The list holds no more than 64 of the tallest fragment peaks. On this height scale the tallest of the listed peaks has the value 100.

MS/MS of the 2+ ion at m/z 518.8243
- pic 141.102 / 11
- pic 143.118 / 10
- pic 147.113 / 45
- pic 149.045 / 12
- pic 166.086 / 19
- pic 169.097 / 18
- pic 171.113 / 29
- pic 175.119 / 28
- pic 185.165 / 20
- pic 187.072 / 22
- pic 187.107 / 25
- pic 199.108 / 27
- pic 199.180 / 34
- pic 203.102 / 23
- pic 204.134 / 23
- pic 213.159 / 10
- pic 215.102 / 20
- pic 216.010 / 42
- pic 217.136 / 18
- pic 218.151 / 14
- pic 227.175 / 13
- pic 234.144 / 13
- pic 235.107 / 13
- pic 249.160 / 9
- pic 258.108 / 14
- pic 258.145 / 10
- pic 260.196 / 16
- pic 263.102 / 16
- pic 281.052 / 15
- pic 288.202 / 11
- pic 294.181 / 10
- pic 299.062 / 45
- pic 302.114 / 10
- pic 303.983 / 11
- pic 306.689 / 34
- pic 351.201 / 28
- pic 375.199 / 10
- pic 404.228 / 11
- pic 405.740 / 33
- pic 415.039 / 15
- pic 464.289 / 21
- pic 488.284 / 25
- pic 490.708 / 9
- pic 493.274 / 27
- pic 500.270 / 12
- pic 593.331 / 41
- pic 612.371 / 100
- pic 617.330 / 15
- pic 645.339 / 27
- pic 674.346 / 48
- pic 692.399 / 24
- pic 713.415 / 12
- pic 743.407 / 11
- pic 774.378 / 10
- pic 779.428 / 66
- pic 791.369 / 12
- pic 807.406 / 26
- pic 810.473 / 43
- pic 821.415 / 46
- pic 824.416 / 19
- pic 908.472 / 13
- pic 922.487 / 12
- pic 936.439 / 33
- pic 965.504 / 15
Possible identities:
#1 ILPTPPASIK, probability 98%
Molecular formula: C49H85N11O13 | Monoisotopic mass: 1035.6328 Da | Mass error: +1.2 ppm | Share of listed intensity explained: 23% | Cleavages seen: 5 of 9 | Protein: Inositol hexakisphosphate and diphosphoinositol-pentakisphosphate kinase (PPIP5K2, A0A3Q1M2A3) | Species: Bos taurus | Order not shown by the fragments: P5-S8
Identified fragments:
- pic 141.102 / 11 none
- pic 143.118 / 10 none
- pic 147.113 / 45 y1+
- pic 149.045 / 12 none
- pic 166.086 / 19 none
- pic 169.097 / 18 none
- pic 171.113 / 29 none
- pic 175.119 / 28 none
- pic 185.165 / 20 none
- pic 187.072 / 22 none
- pic 187.107 / 25 none
- pic 199.108 / 27 none
- pic 199.180 / 34 a2+
- pic 203.102 / 23 none
- pic 204.134 / 23 none
- pic 213.159 / 10 none
- pic 215.102 / 20 none
- pic 216.010 / 42 none
- pic 217.136 / 18 none
- pic 218.151 / 14 none
- pic 227.175 / 13 b2+
- pic 234.144 / 13 none
- pic 235.107 / 13 none
- pic 249.160 / 9 y5-H2O++
- pic 258.108 / 14 none
- pic 258.145 / 10 none
- pic 260.196 / 16 y2+
- pic 263.102 / 16 none
- pic 281.052 / 15 none
- pic 288.202 / 11 none
- pic 294.181 / 10 none
- pic 299.062 / 45 none
- pic 302.114 / 10 none
- pic 303.983 / 11 none
- pic 306.689 / 34 y6++
- pic 351.201 / 28 none
- pic 375.199 / 10 none
- pic 404.228 / 11 none
- pic 405.740 / 33 y8++
- pic 415.039 / 15 none
- pic 464.289 / 21 none
- pic 488.284 / 25 none
- pic 490.708 / 9 none
- pic 493.274 / 27 none
- pic 500.270 / 12 none
- pic 593.331 / 41 none
- pic 612.371 / 100 y6+
- pic 617.330 / 15 none
- pic 645.339 / 27 none
- pic 674.346 / 48 none
- pic 692.399 / 24 none
- pic 713.415 / 12 y7+
- pic 743.407 / 11 none
- pic 774.378 / 10 none
- pic 779.428 / 66 none
- pic 791.369 / 12 none
- pic 807.406 / 26 none
- pic 810.473 / 43 y8+
- pic 821.415 / 46 none
- pic 824.416 / 19 none
- pic 908.472 / 13 none
- pic 922.487 / 12 none
- pic 936.439 / 33 none
- pic 965.504 / 15 none
Probably co-isolated: AGESVELFGK, charge 2, m/z 518.77; its peaks: y2+ 204.13, b3+ 258.11, y3+ 351.20, y4+ 464.29, y5+ 593.33, y6+ 692.40, y7+ 779.43, y8+ 908.47

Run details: The sample was taken from Bos taurus. Holstein bull calves were fed a high or moderate plane of nutrition for the first 12 weeks of life. Testes parenchyma proteomes were compared to see how early life nutrition affects testicular development. Conditions of this sample: material: testes parenchyma. The proteins were cleaved with trypsin. MS2 spectra: HCD, acquired on Q Exactive.